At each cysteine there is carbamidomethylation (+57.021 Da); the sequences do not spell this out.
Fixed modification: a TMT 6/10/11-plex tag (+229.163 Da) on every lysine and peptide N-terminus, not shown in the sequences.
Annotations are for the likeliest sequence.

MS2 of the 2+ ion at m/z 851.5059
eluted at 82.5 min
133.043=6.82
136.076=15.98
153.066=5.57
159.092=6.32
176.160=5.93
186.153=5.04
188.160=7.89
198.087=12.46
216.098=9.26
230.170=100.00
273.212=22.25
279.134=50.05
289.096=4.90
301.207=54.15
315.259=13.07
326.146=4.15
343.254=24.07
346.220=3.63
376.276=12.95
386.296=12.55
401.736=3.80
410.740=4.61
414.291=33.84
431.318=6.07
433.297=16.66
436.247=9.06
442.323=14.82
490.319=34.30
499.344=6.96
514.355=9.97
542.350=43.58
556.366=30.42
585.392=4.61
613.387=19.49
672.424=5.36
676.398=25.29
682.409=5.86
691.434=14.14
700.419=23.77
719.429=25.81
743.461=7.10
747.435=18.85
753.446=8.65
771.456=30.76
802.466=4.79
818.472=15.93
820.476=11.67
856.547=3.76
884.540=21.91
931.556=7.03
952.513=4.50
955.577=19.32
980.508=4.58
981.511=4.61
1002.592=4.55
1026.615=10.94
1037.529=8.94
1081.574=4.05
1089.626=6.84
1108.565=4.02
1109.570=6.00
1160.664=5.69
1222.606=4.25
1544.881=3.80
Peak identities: 376.276 -> y(1) +K | 433.297 -> y(2) +G | 490.319 -> y(3) +G | 676.398 -> y(4) +W | 747.435 -> y(5) +A | 818.472 -> y(6) +A | 931.556 -> y(7) +L | 1002.592 -> y(8) +A | 1089.626 -> y(9) +S | 1160.664 -> y(10) +A | 301.207 -> b(1) +A | 414.291 -> b(2) +L | 542.350 -> b(3) +Q | 613.387 -> b(4) +A | 700.419 -> b(5) +S | 771.456 -> b(6) +A | 884.540 -> b(7) +L | 955.577 -> b(8) +A | 1026.615 -> b(9) +A | 682.409 -> b(5)-H2O | 753.446 -> b(6)-H2O | 273.212 -> a(1) | 386.296 -> a(2) | 514.355 -> a(3) | 585.392 -> a(4) | 672.424 -> a(5) | 743.461 -> a(6) | 856.547 -> a(7) | 159.092 -> immonium W | 230.170 -> intact tag
Peptide: ALQASALAAWGGK
How sure: very strong
Modifications: only the fixed ones
Elemental formula: C72[13C]8H130N18[15N]2O20
Monoisotopic mass: 1700.9979 Da
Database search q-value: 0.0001
Measured neutral mass: 1700.997 Da

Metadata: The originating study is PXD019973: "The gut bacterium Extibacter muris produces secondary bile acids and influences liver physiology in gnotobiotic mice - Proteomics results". organism=Mus musculus. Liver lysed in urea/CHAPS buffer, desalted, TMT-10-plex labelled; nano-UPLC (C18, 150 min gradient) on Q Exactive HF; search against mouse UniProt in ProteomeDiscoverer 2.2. Experimental condition: material: liver. Digestion was done with trypsin. MS instrument: Q Exactive HF.